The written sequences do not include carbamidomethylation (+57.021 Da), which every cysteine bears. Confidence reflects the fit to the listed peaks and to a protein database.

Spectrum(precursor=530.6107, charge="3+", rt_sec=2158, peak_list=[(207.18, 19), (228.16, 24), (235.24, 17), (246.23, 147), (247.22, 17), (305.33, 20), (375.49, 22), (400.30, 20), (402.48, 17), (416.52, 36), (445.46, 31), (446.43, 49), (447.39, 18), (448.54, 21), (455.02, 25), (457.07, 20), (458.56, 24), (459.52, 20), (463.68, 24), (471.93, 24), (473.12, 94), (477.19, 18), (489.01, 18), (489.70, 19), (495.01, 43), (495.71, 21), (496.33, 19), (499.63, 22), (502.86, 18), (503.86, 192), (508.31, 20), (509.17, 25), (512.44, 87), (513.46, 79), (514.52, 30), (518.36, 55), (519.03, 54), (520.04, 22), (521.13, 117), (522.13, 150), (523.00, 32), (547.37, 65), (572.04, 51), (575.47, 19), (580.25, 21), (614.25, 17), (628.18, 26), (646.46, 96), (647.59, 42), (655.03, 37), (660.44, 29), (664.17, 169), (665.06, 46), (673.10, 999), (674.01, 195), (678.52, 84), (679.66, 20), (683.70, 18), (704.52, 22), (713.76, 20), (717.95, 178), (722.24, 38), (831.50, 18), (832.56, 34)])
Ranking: {"FSTDKDHLVVSDVK": 0.99}
Precursor error: +0.4 ppm; Explained intensity: 43%; Bond coverage: 5 of 13; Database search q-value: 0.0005; From protein: Neuronal cell adhesion molecule (Nrcam, Q810U4); Protein positions: 588-601; Neutral mass: 1588.810 Da; Residues whose order the peaks leave open: F1-S2, T3-L8, S11-D12, V13-K14
Interpreted peaks: 246.23 (y2); 473.12 (b8(2+)); 522.13 (b9(2+)); 547.37 (y5); 572.04 (b10(2+)); 646.46 (y6); 647.59 (y6 13C); 673.10 (b12(2+)); 678.52 (y12(2+))

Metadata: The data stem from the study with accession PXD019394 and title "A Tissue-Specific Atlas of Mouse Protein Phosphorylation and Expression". Sample organism: Mus musculus. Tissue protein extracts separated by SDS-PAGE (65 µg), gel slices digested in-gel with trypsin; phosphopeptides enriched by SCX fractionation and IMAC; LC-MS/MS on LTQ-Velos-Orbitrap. The sample: run type: fraction series; material: brain; extract: whole proteome, in-gel tryptic digest; fraction: 4. Proteins were cut into peptides with trypsin. MS/MS fragmentation: CID. Expect fragment mass errors of up to 0.5 m/z.